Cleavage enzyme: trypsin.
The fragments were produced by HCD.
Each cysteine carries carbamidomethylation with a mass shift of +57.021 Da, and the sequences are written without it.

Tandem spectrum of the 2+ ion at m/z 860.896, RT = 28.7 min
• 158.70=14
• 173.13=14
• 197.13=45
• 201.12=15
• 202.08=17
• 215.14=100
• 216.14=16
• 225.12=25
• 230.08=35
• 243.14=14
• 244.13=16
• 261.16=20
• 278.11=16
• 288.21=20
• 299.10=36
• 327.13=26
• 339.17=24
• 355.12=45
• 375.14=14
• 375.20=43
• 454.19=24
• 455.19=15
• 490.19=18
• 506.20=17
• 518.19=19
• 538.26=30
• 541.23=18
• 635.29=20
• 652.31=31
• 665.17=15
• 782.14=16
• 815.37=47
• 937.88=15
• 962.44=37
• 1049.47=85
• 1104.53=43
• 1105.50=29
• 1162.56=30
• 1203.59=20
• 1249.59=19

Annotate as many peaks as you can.
261.16: y2
375.20: y3
538.26: y4
652.31: y5
815.37: y6
962.44: y7
1049.47: y8
1162.56: y9
1249.59: y10
243.14: b2
244.13: y2-NH3
225.12: b2-H2O
339.17: b3-H2O
454.19: b4-H2O
541.23: b5-H2O
215.14: a2
173.13: SL-CO internal
201.12: SL internal
202.08: ND-CO internal
230.08: ND internal
278.11: YN internal
506.20: NYNN internal

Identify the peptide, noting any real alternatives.
EINDSLSFYNYNNK
How sure: secure